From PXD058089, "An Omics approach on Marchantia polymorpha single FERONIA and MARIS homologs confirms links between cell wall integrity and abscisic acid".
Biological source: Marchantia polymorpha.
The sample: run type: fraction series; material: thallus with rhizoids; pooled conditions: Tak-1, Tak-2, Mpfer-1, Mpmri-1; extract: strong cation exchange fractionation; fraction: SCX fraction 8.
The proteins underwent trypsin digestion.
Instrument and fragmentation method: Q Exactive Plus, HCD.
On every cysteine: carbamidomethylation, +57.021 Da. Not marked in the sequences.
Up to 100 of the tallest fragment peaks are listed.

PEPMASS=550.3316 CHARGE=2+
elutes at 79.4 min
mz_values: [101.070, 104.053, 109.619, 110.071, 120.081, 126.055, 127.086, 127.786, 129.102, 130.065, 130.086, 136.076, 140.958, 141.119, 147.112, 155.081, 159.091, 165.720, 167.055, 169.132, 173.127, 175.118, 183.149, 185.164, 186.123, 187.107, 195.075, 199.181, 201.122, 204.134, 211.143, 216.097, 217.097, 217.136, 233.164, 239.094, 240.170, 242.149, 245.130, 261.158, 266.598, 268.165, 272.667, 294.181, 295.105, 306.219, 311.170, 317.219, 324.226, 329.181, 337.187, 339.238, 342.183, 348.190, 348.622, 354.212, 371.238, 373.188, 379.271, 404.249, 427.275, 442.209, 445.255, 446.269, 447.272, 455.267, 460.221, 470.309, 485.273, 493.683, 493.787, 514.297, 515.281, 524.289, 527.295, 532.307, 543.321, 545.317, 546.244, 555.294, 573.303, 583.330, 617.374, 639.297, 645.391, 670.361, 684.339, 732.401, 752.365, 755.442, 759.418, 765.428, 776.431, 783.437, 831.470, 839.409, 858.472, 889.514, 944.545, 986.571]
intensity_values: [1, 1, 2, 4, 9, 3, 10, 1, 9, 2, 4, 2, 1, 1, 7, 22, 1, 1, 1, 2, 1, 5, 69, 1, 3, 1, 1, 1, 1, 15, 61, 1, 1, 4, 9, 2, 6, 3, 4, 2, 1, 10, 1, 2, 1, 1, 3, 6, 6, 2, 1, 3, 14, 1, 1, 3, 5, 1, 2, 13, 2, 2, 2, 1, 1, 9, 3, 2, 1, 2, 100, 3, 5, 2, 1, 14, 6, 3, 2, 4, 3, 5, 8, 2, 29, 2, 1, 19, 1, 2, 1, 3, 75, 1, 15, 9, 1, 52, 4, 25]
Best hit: IPLMIQSLGK, 99%
Formula: C50H90N12O13S | Calculated monoisotopic mass: 1098.6471 Da | Precursor error: +1.4 ppm | Explained intensity: 72% | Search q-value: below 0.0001 | Measured neutral mass: 1098.649 Da
Fragment annotation: 147.112: y1; 204.134: y2; 317.219: y3; 404.249: y4; 532.307: y5; 645.391: y6; 776.431: y7; 889.514: y8; 986.571: y9; 493.787: y9²⁺; 211.143: b2; 324.226: b3; 455.267: b4; 783.437: b7; 129.102: y1-H2O; 130.086: y1-NH3; 186.123: y2-H2O; 187.107: y2-NH3; 514.297: y5-H2O; 515.281: y5-NH3; 485.273: y9-NH3²⁺; 306.219: b3-H2O; 765.428: b7-H2O; 183.149: a2; 427.275: a4; 755.442: a7; 173.127: internal SL-CO; 201.122: internal SL; 216.097: internal QS; 217.136: internal LM-CO; 242.149: internal IQ; 245.130: internal LM; 311.170: internal IQS-H2O; 329.181: internal IQS; 342.183: internal PLM; 373.188: internal MIQ; 460.221: internal MIQS; 670.361: internal PLMIQS; 101.070: immonium Q; 104.053: immonium M